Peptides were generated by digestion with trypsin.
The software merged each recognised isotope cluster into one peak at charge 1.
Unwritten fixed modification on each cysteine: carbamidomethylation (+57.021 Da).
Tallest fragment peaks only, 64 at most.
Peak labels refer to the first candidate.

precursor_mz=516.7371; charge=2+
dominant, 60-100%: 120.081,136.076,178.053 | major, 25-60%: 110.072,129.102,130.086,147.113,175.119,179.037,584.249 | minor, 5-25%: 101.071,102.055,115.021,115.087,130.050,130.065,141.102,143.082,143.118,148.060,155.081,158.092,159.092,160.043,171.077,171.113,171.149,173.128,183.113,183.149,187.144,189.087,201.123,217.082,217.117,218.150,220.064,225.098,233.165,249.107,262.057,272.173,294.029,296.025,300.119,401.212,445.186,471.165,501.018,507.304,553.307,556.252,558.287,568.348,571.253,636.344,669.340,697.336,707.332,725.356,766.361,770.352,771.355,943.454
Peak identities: b_5 (584.25) | imm. H (110.07) | y_1 (148.06) | y_2 (249.11) | imm. E (102.06) | b_4 (471.17) | b_6 (697.34) | b_7-H2O (766.36) | b_2 (225.10) | a_5 (556.25) | y_1-H2O (130.05) | a_6 (669.34)
Peptide matches:
1. HSMDLLSTE (high, 99%)
Chemical formula: C42H69N11O17S; Monoisotopic mass: 1031.4594 Da; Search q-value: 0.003; Neutral mass: 1031.460 Da; Order not shown by the fragments: H1-S2, M3-D4